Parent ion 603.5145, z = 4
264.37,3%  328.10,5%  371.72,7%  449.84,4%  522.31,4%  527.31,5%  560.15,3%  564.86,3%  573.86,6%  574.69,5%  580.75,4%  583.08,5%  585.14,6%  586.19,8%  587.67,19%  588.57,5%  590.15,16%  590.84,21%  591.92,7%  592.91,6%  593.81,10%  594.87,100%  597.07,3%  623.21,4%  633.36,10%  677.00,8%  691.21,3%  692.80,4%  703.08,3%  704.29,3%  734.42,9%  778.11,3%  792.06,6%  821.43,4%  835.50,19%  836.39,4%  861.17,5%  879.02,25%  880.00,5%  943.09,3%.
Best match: RQNQQSSS[+27.9949]DSGSSSSSEDERPK
Certainty: 0.15
Alternative assignments: RQNQQSS[+27.9949]SDSGSSSSSEDERPK, 0.15; RQNQQS[+27.9949]SSDSGSSSSSEDERPK, 0.05
Too few site-determining ions to place the modification firmly.
Measured neutral mass: 2410.029 Da
Fragment assignments for the leading candidate: b6^2+ at 371.72 | b4 at 527.31 | b10^2+ at 573.86 | y12^2+ at 633.36 | y13^2+ at 677.00 | y14^2+ at 734.42 | y15^2+ at 792.06 | y16^2+ at 835.50 | y17^2+ at 879.02 | y18^2+ at 943.09

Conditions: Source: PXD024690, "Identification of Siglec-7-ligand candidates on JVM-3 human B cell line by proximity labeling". Organism(s): Homo sapiens. Sample conditions: strain: JVM-3; material: cells; treatment: Siglec-7(R124A)-Fc binding-deficient control bait; extract: streptavidin pull-down of proximity-biotinylated proteins. Protease for the digest: trypsin. Fragmentation was carried out by CID, with LTQ Orbitrap Elite as the instrument. Fragment masses are of low resolution, good to about 0.5 m/z.